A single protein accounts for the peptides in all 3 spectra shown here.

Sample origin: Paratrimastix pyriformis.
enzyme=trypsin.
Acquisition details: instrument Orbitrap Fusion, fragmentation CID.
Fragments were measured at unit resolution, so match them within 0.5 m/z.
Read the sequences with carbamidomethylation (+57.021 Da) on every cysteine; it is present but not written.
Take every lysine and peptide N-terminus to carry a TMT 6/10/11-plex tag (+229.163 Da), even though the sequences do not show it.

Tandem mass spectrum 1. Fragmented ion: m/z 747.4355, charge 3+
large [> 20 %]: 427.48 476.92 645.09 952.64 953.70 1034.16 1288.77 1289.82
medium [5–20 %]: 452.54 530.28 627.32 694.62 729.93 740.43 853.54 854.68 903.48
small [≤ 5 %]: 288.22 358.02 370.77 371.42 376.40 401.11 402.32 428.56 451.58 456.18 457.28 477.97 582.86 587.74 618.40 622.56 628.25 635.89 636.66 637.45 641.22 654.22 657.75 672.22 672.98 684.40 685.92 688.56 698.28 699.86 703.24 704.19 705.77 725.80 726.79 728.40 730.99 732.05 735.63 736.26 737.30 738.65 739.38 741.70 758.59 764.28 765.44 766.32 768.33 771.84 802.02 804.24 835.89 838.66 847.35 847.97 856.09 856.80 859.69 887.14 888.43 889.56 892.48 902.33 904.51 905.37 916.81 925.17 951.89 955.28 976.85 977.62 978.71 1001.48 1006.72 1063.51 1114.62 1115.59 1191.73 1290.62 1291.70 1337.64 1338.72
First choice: GVLGAILVPQGDM[Oxidation]TLELIR - 99%
Matched peaks: y11++ at 645.09 | b8 at 952.64 | b8++ at 476.92 | y11 at 1288.77 | y11 M+1 at 1289.82 | b8 M+1 at 953.70 | b7++ at 427.48 | b7 at 853.54 | b6 at 740.43 | b5 at 627.32 | y12++ at 694.62 | b7 M+1 at 854.68 | y4 at 530.28 | b5 M+1 at 628.25 | y9 at 1063.51

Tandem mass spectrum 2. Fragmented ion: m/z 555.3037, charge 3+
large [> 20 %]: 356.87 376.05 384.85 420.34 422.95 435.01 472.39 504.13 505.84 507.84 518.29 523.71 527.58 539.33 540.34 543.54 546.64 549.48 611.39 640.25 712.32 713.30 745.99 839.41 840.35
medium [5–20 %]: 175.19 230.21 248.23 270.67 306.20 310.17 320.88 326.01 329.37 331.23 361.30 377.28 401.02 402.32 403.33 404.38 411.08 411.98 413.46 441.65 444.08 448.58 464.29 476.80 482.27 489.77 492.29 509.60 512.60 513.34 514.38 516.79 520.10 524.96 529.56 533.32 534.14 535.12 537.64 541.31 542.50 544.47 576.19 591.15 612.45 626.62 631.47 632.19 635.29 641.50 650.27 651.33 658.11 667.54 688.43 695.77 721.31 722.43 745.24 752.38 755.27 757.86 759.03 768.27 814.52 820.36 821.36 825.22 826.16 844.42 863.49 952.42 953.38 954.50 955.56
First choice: TPPDQAITAHIDR - 99%
Matched peaks: y6 at 712.32 | b6++ at 420.34 | y4 at 540.34 | prec-H2O+++ at 549.48 | y5 at 611.39 | b6 at 839.41 | b4 at 640.25 | y6 M+1 at 713.30 | b8++ at 527.58 | b6 M+1 at 840.35 | y6++ at 356.87 | y7++ at 413.46 | b1 at 331.23 | y3 at 403.33 | y4 M+1 at 541.31 | b5 at 768.27 | b7++ at 476.80 | b7 at 952.42 | y12++ at 667.54 | y1 at 175.19 | b10++ at 631.47 | y8++ at 448.58 | y5 M+1 at 612.45

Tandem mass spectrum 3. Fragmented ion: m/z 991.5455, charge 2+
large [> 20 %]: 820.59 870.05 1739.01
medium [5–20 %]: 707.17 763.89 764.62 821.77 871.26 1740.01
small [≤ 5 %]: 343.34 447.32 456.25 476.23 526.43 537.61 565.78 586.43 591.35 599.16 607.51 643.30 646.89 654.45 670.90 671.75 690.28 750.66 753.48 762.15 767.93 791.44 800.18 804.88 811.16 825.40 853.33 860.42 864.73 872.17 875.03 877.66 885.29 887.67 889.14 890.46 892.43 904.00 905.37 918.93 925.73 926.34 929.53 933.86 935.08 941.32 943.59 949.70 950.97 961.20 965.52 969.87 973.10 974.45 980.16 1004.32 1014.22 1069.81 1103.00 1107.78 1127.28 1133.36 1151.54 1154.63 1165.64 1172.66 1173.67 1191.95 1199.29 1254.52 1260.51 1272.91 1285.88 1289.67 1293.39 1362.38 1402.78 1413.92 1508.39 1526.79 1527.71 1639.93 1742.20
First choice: MDDVTPQGVLGAILVPQ - 99%
Matched peaks: b15 at 1739.01 | b15 M+1 at 1740.01 | b5 at 791.44 | b9-H2O at 1154.63 | a6 at 860.42 | b12 at 1413.92 | y4 at 456.25

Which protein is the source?
Ribonuclease TUDOR 1 (PAPYR_394, A0ABQ8UVL2).

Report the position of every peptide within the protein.
MDDVTPQGVLGAILVPQ (231-247), GVLGAILVPQGDMTLELIR (238-256), TPPDQAITAHIDR (683-695).

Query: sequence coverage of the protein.
4% (39 of 917 residues).